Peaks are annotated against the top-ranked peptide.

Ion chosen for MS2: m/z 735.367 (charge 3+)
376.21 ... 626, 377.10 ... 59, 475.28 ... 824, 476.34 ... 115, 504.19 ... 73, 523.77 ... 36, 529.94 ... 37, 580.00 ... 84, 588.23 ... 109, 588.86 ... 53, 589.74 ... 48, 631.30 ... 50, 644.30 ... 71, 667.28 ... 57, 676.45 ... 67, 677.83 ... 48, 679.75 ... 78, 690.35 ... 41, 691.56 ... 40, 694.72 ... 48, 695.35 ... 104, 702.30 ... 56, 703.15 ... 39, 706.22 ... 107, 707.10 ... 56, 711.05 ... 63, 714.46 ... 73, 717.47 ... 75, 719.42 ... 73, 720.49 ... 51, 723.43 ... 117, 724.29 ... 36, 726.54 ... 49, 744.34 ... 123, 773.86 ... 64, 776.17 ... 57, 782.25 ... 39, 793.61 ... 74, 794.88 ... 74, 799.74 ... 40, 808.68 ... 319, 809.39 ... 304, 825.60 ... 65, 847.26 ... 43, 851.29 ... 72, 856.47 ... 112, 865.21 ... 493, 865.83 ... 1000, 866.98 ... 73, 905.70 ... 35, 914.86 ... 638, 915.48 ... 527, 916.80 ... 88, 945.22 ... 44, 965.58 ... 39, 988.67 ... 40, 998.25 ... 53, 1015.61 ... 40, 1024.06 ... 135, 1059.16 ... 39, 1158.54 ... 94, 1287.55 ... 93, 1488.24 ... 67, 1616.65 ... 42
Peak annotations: 376.21 = y1 | 475.28 = y2 | 588.23 = y3 | 717.47 = y4 | 523.77 = y7++ | 793.61 = y13++ | 504.19 = b6 | 706.22 = b8 | 1158.54 = b13 | 580.00 = b13++ | 1287.55 = b14 | 644.30 = b14++ | 679.75 = b15++ | 744.34 = b16++ | 1616.65 = b17 | 808.68 = b17++ | 865.83 = b18++ | 914.86 = b19++ | 856.47 = b18-H2O++ | 377.10 = y1 isotope | 476.34 = y2 isotope | 707.10 = b8 isotope
Candidates:
  NGTSGSDSPGQAVEAEEIVK[TMT6plex] - 99%
Calculated mass: 2203.0807 Da
Matched intensity: 57%
Bond coverage: 10 of 19
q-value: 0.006
Protein's organism: Homo sapiens
Neutral mass: 2203.079 Da
Stretches of unproven order: N1-S6, P9-V13

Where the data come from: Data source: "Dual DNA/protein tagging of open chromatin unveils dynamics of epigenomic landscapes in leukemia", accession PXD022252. The sample was taken from Homo sapiens. The sample: material: nuclear lysate; extract: streptavidin enrichment of biotin-tagged chromatin proteins. Cleavage enzyme: trypsin. Acquired on LTQ Orbitrap with CID. Fragment m/z values are accurate only to about 0.5.